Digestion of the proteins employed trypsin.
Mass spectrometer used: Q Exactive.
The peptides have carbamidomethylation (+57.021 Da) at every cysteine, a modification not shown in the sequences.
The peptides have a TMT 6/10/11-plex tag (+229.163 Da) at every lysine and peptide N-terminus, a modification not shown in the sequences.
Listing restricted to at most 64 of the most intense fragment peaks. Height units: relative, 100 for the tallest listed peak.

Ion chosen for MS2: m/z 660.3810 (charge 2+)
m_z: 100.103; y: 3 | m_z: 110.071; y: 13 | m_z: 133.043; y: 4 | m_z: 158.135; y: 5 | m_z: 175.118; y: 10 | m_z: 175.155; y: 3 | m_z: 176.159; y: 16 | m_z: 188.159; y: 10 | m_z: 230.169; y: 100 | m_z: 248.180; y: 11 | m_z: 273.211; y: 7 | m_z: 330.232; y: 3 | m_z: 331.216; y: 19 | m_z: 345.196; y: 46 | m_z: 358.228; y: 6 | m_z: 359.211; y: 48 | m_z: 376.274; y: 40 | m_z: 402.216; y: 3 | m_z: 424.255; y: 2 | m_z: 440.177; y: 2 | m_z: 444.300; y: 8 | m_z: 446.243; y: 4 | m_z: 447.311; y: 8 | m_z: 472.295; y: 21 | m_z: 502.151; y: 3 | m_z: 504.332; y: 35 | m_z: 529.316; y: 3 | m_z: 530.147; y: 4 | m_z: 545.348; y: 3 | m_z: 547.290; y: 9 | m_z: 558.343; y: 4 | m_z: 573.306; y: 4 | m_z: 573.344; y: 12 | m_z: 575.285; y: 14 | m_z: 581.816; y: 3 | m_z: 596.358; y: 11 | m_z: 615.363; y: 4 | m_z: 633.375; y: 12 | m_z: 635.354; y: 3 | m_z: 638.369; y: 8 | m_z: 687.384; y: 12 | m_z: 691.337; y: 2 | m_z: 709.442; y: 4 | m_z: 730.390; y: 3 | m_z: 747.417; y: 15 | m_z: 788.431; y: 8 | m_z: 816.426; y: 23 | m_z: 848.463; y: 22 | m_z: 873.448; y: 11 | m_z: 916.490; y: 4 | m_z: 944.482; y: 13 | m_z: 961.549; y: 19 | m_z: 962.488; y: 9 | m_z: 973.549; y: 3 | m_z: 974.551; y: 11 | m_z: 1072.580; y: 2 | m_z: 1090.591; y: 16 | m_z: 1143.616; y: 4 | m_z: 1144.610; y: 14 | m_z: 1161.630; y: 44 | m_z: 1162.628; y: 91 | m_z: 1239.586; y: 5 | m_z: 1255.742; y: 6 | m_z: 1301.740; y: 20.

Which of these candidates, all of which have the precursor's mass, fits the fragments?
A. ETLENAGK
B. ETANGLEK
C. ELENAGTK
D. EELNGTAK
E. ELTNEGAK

ELTNEGAK, choice E. Looking at matched b and y ions, we get 8 for A, 4 for B, 6 for C, 6 for D and 14 for E.

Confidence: secure, 99%
Peaks accounted for:
ion	m/z
whole tag	230.169
b1	359.211
y1	376.274
y3	504.332
b5	816.426
y6	848.463
b2	472.295
y7	961.549
a1	331.216
y5	747.417
b7	944.482
b4	687.384
b3	573.344
y4	633.375
b6	873.448
a2	444.300
y2	447.311
a5	788.431
y4-H2O	615.363
a7	916.490
y5-NH3	730.390
a3	545.348